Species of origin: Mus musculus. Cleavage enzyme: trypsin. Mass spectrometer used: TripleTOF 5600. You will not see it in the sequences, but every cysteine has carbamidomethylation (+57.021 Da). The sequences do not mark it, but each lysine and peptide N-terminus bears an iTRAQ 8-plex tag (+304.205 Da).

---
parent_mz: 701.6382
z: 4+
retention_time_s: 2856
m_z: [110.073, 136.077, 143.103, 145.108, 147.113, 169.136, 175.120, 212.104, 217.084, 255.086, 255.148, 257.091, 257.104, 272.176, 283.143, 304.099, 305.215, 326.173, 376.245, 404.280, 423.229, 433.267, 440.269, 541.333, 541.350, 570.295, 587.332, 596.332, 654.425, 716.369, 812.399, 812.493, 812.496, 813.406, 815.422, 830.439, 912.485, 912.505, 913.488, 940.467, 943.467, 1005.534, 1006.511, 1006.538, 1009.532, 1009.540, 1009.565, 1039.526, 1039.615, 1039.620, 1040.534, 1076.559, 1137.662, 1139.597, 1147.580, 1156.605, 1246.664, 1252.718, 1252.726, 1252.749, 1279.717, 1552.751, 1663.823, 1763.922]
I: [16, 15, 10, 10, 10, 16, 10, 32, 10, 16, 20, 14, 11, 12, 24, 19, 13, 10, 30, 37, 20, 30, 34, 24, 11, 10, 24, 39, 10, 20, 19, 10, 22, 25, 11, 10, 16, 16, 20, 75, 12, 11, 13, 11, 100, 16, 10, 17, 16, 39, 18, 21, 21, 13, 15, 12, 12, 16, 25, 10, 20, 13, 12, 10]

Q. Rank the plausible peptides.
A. VHLTGINVNPNALFPPVEFPAPR - 99%

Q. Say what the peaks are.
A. imm H (110.073), y1 (175.120), y2-NH3 (255.148), y2 (272.176), cleaved tag (305.215), PVE internal (326.173), b1 (404.280), y4-NH3 (423.229), y4 (440.269), b2 (541.333), y5-NH3 (570.295), y5 (587.332), b3 (654.425), y6 (716.369), b5 (812.493), y8 (912.485), y9 (1009.540), b7 (1039.620), y10-NH3 (1139.597), y10 (1156.605), b9 (1252.726)

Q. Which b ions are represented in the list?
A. b1, b2, b3, b5, b7 and b9.

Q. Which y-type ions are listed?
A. y1, y2, y4, y5, y6, y8, y9 and y10.

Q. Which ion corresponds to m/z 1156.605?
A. It is y10 at m/z 1156.605: the last 10 residues (FPPVEFPAPR), charge 1+.